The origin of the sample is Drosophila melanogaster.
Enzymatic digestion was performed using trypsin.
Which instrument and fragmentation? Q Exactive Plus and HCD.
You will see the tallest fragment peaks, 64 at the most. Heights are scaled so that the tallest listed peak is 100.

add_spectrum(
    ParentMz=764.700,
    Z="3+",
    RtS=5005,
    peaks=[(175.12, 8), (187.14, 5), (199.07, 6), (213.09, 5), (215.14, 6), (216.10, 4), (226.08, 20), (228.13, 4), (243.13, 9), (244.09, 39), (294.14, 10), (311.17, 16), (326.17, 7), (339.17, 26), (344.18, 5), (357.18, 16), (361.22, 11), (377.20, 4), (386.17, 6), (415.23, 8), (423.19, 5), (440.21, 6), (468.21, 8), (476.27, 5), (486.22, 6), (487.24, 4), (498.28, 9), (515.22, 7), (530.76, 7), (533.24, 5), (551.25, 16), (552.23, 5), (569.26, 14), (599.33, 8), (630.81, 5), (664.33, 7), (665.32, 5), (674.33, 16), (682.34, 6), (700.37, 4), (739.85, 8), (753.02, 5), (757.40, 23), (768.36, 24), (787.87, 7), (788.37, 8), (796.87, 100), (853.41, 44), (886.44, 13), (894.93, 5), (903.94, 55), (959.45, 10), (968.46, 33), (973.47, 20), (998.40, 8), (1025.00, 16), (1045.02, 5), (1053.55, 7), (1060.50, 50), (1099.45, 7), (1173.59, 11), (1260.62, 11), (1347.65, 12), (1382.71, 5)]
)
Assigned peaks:
175.12 y1 +R
361.22 y3 +SV
498.28 y4 +H
599.33 y5 +T
700.37 y6 +T
757.40 y7 +G
886.44 y8 +E
973.47 y9 +S
487.24 y9^2
1060.50 y10 +S
530.76 y10^2
1173.59 y11 +I
1260.62 y12 +S
630.81 y12^2
1347.65 y13 +S
674.33 y13^2
739.85 y14^2 +M
768.36 y15^2 +G
796.87 y16^2 +G
853.41 y17^2 +L
903.94 y18^2 +T
968.46 y19^2 +E
1025.00 y20^2 +L
244.09 b2 +EN
357.18 b3 +L
486.22 b4 +E
665.32 y13-H2O^2
787.87 y16-H2O^2
894.93 y18-H2O^2
959.45 y19-H2O^2
226.08 b2-H2O
339.17 b3-H2O
468.21 b4-H2O
569.26 b5-H2O
682.34 b6-H2O
216.10 a2
187.14 int(TL-CO)
215.14 int(TL)
228.13 int(NL)
243.13 int(LE)
326.17 int(LET-H2O)
344.18 int(LET)
788.37 y16-H2O^2 iso1
Top hit: ENLETLGGMSSISSEGTTHSVR
Conf.: 99%
Modifications: none
Molecular formula: C92H154N28O38S
Monoisotopic mass: 2291.0700 Da
Share of listed intensity explained: 83%
Backbone bonds with an ion: 19 of 21